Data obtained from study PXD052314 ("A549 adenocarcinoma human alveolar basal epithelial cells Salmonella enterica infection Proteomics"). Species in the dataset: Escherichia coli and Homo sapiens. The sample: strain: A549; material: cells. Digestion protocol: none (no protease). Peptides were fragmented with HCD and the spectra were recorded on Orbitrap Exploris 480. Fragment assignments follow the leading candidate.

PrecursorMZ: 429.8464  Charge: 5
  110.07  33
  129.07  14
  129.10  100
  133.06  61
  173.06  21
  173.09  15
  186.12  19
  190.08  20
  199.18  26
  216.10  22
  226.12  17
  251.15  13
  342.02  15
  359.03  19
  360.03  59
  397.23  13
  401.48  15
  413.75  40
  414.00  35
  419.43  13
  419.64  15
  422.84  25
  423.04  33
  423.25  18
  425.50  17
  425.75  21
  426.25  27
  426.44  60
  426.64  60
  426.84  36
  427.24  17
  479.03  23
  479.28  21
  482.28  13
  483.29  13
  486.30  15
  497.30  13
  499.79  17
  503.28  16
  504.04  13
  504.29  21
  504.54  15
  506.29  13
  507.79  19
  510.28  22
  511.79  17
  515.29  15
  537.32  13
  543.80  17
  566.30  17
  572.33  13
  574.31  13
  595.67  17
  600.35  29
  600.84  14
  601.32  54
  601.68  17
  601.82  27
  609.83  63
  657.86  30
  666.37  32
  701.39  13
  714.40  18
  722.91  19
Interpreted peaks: {"133.06": "y1 +N", "190.08": "y2 +G", "510.28": "y9(2+)", "574.31": "y10(2+) +Q", "609.83": "y11(2+) +A", "666.37": "y12(2+) +I", "722.91": "y13(2+) +L", "482.28": "y13(3+)", "216.10": "b2 +TN", "701.39": "b7", "173.06": "y2-NH3", "601.32": "y11-NH3(2+)", "657.86": "y12-NH3(2+)", "714.40": "y13-NH3(2+)", "397.23": "b4-H2O", "426.25": "prec-H2O(5+)", "426.44": "prec-NH3(5+)", "110.07": "H immonium", "426.64": "prec-NH3(5+) M+1", "426.84": "prec-NH3(5+) M+2"}
Call: TNKATGKLIAQGRHTKHLGN (confidence 0.90)
Modifications: none
Formula: C91H157N33O27
Monoisotopic mass: 2144.1927 Da
Precursor mass error: +1.4 ppm
Bond coverage: 8 of 19
Protein match: Acyl-coenzyme A thioesterase 13 (ACOT13, Q9NPJ3)
Order taken from the database: T1-N2, K3-K7, G12-L18